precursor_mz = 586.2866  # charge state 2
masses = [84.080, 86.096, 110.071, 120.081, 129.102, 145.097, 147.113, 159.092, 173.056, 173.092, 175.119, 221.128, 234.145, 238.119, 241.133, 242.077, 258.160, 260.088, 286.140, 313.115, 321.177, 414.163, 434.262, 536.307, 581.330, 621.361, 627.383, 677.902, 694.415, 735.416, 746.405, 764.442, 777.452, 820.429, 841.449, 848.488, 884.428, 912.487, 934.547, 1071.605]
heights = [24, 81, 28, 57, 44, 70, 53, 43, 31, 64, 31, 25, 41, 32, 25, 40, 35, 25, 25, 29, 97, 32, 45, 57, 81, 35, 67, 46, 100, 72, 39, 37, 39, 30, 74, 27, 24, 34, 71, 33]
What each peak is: immonium K-NH3 = 84.080; immonium L/I = 86.096; immonium F = 120.081; y1-H2O = 129.102; y1 = 147.113; b2 = 173.056; y2 = 234.145; b3-H2O = 242.077; b3 = 260.088; b4-H2O = 313.115; y3 = 321.177; b5-CH4SO = 414.163; y4 = 434.262; y5 = 581.330; y6 = 694.415; y7-CH4SO = 777.452; y7 = 841.449; y8-CH4SO = 848.488; y8 = 912.487
Call: N[+0.9840]GSAM[+15.9949]LFLSSK [98%]
Monoisotopic mass: 1170.5591 Da
Mass error: -0.4 ppm
Cleavages seen: 9 of 10
Precursor neutral mass: 1170.559 Da
Order taken from the database: N1-G2

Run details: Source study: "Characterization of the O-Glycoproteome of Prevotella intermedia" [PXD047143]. This sample is of Prevotella intermedia ATCC 25611 = DSM 20706 origin. The sample: strain: ATCC 25611. The digestion used trypsin. Recorded on Orbitrap Fusion Lumos.